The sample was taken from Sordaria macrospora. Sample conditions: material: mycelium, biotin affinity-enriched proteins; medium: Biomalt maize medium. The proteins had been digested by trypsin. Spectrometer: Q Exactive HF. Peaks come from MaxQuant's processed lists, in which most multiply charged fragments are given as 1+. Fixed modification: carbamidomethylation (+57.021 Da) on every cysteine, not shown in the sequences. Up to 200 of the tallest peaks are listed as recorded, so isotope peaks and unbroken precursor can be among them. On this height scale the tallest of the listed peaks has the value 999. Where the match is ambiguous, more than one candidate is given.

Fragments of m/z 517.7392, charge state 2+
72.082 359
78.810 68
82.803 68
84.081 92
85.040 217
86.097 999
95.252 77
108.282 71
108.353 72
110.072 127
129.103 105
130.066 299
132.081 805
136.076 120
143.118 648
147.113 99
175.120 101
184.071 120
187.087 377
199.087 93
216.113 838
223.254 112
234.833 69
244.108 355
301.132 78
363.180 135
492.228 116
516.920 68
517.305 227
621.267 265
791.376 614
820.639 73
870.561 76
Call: GWGLEEGMR - confident
Chemical formula: C44H67N13O14S
Theoretical neutral mass: 1033.4651 Da
Error: -1.2 ppm
Matched intensity: 44%
Backbone bonds with an ion: 6 of 8
Species: Sordaria macrospora
Order taken from the database: G1-W2, G7-M8
Matched peaks:
86.097  Imm-L/I
175.120  y1
216.113  a2
244.108  b2
301.132  b3
363.180  y3
492.228  y4
621.267  y5
791.376  y7